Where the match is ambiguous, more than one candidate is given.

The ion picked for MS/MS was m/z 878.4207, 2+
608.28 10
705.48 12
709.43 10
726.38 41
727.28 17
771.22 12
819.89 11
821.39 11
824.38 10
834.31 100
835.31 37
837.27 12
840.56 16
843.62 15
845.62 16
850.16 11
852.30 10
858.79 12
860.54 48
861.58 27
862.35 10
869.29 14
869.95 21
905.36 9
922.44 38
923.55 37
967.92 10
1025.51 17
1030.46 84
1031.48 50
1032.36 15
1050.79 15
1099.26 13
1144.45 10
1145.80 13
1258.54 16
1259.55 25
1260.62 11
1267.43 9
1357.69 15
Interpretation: AAQQVDLPVPEGC[+57.0215]TDR [probable, 90%]
Modifications: carbamidomethylation on C13; Calculated mass: 1754.8257 Da; Mass error: +0.6 ppm; Backbone bonds with an ion: 5 of 15; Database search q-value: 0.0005; Species: Ceratopteris richardii; Observed mass: 1754.827 Da; Order taken from the database: A1-Q4, D6-L7, P8-V9, P10-E11, G12-R16
Peak identities: y5 (608.28) | b7-17 (709.43) | b7 (726.38) | b7 iso1 (727.28) | y7 (834.31) | y7 iso1 (835.31) | p-18^2 (869.29) | b9-17 (905.36) | b9 (922.44) | y9 (1030.46) | y9 iso1 (1031.48) | y11 (1258.54) | y12 (1357.69)

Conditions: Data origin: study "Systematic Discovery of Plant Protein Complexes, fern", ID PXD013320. Sample organism: Ceratopteris richardii. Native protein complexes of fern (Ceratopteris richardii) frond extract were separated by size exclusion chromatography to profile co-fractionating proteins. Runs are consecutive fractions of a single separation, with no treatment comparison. The sample: run type: fraction series; material: frond extract; extract: native extract, size exclusion chromatography. The enzyme used for digestion was trypsin. The instrument in this experiment was Orbitrap Fusion. Fragments were measured at unit resolution, so match them within 0.5 m/z.